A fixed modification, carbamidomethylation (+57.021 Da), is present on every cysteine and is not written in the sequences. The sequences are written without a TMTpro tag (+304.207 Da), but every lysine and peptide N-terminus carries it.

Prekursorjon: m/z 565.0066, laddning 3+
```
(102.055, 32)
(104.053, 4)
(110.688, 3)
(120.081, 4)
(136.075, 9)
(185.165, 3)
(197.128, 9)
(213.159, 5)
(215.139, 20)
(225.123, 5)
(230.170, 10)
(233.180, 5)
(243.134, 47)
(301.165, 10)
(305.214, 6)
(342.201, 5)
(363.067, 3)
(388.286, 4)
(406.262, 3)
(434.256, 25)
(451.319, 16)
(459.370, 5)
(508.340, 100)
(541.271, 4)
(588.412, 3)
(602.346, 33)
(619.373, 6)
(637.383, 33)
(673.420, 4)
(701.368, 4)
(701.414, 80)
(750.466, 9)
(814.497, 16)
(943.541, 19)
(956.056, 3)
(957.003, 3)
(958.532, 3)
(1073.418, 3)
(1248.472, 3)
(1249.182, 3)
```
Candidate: EPAVLELEGK
Conf.: firm, 99%
Mods: only the fixed ones | Monoisotopic mass: 1691.9955 Da | Mass error: +1.5 ppm | Backbone bonds with an ion: 8 of 9 | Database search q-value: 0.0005 | Order not shown by the fragments: P2-A3
Peaks accounted for:
```
(102.055, 32) immonium E
(104.053, 4) ?
(110.688, 3) ?
(120.081, 4) ?
(136.075, 9) ?
(185.165, 3) internal-VL-CO
(197.128, 9) ?
(213.159, 5) internal-VL
(215.139, 20) internal-LE-CO
(225.123, 5) internal-LE-H2O
(230.170, 10) ?
(233.180, 5) ?
(243.134, 47) internal-LE
(301.165, 10) ?
(305.214, 6) whole tag
(342.201, 5) internal-VLE
(363.067, 3) ?
(388.286, 4) ?
(406.262, 3) a1
(434.256, 25) b1
(451.319, 16) y1
(459.370, 5) ?
(508.340, 100) y2
(541.271, 4) ?
(588.412, 3) ?
(602.346, 33) b3
(619.373, 6) y3-H2O
(637.383, 33) y3
(673.420, 4) a4
(701.368, 4) ?
(701.414, 80) b4
(750.466, 9) y4
(814.497, 16) b5
(943.541, 19) b6
(956.056, 3) ?
(957.003, 3) ?
(958.532, 3) ?
(1073.418, 3) ?
(1248.472, 3) ?
(1249.182, 3) ?
```

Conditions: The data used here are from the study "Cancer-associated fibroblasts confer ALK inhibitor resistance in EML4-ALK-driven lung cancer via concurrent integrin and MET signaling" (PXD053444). The biological source of the sample is Homo sapiens. Recorded for this sample: run type: fraction series; extract: whole proteome (no phospho-enrichment); tmt channels: vehicle (DMSO) or ALK inhibitor (AL1), monoculture or coculture with fibroblasts, 4 replicates each; fraction: 11. Protease used: trypsin. Instrument used: Q Exactive. Fragmentation used: HCD.